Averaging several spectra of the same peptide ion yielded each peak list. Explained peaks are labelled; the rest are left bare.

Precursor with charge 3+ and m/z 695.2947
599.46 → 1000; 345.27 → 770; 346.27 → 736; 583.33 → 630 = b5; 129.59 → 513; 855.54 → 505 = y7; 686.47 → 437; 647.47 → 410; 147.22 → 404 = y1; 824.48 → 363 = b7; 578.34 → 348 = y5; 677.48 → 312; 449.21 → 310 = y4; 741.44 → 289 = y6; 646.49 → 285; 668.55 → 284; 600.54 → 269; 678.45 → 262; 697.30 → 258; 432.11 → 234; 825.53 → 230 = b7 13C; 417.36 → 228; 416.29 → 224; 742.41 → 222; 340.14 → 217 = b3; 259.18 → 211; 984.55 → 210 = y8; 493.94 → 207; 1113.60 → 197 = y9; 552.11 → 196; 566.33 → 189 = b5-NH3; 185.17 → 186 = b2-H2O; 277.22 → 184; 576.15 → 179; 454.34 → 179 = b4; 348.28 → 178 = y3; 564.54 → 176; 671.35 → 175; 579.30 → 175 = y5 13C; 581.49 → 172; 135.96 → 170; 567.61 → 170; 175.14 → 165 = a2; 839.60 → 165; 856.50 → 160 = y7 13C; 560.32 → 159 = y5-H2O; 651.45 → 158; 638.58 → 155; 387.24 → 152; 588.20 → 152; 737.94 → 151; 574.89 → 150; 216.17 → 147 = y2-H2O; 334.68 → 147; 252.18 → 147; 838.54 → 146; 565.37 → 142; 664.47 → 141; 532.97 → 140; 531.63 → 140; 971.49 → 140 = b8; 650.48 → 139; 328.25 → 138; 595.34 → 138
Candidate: MAHNEIQM[+15.9949]EENYETNSK
Reliability: secure, 99%
Other possibilities: none in contention
Modified residues: oxidation on M8
Matched intensity: 33%
Order not shown by the fragments: M1-H3, I6-Q7, N15-S16

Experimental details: Sampled organism(s): Zea mays. Method used for fragmentation: HCD. Low-resolution MS/MS; allow 0.5 m/z on fragment masses.